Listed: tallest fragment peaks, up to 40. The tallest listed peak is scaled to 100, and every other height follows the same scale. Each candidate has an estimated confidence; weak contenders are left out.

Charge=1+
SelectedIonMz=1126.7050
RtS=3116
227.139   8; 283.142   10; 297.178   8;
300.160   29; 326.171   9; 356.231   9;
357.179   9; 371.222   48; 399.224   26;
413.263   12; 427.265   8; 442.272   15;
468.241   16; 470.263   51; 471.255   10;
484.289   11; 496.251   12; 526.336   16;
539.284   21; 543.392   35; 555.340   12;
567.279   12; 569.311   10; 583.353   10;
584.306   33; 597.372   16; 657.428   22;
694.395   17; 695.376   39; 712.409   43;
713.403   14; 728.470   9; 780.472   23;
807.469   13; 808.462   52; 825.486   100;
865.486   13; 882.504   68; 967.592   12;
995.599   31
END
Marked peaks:
y5 543.392
y6 +N 657.428
y7 +A 728.470
b3 +ALD 300.160
b4 +V 399.224
b5 +A 470.263
b6 +N 584.306
b7 +K 712.409
b8 +I 825.486
b9 +G 882.504
b10 +I 995.599
b6-NH3 567.279
b7-H2O 694.395
b7-NH3 695.376
b8-H2O 807.469
b8-NH3 808.462
b9-NH3 865.486
a5 442.272
a10 967.592
internal-NKI 356.231
internal-ANKI 427.265
b7 isotope 713.403
Interpretation: ALDVANKIGII - 99%
Share of listed intensity explained: 72%; Cleavages seen: 8 of 10; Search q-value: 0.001; Protein's organism: Homo sapiens; Neutral mass: 1125.698 Da

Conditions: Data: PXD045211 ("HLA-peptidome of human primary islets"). Organism: Homo sapiens. Recorded for this sample: material: pancreatic islets; clinical group: non-diabetic donor; treatment: none (untreated); extract: HLA class I-bound peptides (W6/32 immunoprecipitation). Proteolytic digestion was not part of the sample preparation. Measured on timsTOF SCP.